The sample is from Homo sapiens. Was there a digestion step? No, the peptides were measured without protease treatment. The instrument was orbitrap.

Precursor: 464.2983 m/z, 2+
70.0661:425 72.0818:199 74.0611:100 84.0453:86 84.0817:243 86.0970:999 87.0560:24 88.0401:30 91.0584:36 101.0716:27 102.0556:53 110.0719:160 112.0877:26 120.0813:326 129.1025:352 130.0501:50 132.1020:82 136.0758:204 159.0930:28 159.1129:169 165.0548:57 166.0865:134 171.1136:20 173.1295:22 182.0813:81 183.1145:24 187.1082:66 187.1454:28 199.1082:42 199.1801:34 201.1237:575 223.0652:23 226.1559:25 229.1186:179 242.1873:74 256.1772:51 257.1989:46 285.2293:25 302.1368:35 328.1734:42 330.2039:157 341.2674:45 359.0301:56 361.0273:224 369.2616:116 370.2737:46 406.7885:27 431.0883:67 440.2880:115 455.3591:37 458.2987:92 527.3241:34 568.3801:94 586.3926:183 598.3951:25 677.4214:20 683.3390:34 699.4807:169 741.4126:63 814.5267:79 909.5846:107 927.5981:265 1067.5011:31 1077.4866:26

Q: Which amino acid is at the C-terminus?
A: The residue is leucine or isoleucine (L/I).

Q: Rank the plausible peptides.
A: DLIKKPTI, very high

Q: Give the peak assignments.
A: 132.10: y1, 330.20: y3, 458.30: y4, 586.39: y5, 699.48: y6, 406.79: y7^2, 229.12: b2, 598.40: b5, 440.29: y4-18, 568.38: y5-18, 88.04: a1, 201.12: a2, 171.11: internal PT-28, 199.11: internal PT, 226.16: internal KP, 242.19: internal IK, 257.20: internal KK, 70.07: imm(P), 74.06: imm(T), 84.08: imm(K-17), 86.10: imm(L/I)

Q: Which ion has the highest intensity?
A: The peak at m/z 86.0970 belongs to imm(L/I), i.e. the immonium ion of leucine or isoleucine.

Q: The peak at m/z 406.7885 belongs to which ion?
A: m/z 406.7885 is y7^2: the last 7 residues (LIKKPTI), charge 2+.

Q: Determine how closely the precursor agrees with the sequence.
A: m/z (calc) = 464.2973; error = +2.1 ppm.